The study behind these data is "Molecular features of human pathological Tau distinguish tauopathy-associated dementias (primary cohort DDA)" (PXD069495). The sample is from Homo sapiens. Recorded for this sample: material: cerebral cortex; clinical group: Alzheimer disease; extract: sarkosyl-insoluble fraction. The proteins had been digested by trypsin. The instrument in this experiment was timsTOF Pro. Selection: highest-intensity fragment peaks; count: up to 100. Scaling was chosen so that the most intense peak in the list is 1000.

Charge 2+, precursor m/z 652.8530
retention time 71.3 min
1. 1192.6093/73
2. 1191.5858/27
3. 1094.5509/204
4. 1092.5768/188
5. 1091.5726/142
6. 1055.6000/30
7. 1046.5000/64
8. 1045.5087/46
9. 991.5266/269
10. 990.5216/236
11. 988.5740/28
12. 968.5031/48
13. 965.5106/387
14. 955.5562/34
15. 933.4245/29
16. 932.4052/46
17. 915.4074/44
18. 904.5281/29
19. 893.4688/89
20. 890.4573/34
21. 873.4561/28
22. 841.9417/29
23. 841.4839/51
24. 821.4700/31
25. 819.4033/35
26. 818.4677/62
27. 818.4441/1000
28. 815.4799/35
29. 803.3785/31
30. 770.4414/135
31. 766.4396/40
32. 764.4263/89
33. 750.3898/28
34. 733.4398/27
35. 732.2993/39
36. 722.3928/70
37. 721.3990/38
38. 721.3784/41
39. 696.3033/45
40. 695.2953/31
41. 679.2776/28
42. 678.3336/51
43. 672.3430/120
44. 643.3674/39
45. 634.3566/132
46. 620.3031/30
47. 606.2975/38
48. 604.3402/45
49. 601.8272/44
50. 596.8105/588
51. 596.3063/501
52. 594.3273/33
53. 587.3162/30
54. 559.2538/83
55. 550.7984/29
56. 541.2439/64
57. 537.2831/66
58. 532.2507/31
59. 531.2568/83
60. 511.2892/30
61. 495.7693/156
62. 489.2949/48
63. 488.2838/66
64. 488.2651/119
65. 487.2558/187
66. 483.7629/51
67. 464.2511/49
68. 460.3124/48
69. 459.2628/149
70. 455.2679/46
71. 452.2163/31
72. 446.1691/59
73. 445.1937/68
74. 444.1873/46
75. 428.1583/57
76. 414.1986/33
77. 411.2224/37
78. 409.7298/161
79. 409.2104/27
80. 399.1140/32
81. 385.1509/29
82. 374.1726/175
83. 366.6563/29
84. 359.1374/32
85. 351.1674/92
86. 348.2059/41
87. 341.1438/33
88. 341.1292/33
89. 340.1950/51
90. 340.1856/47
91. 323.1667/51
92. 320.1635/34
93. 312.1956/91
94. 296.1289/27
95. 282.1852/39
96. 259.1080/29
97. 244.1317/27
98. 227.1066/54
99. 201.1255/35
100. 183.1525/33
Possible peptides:
1. LPEFPSC[Propionamide]SLLK (99%)
Modifications: propionamide on C7; Molecular formula: C60H97N13O17S; Share of listed intensity explained: 48%; Backbone bonds with an ion: 9 of 10; Protein: Leucine-rich repeat-containing protein 40 (LRRC40, Q9H9A6); Precursor neutral mass: 1303.691 Da; Cleavage: one end was not made by the enzyme
Peak labels:
183.1525 a2
312.1956 a3
340.1856 b3
341.1292 internal PSC[Propionamide]-H2O
359.1374 internal PSC[Propionamide]
374.1726 internal PEF
409.7298 y7²⁺
446.1691 internal PSC[Propionamide]S
459.2628 a4
460.3124 y4
487.2558 b4
559.2538 internal PSC[Propionamide]SL
596.3063 y10²⁺
596.8105 y10²⁺ isotope
634.3566 y5
721.3990 y6
732.2993 internal PEFPSC[Propionamide]
818.4441 y7
932.4052 b8
965.5106 y8
1045.5087 b9
1094.5509 y9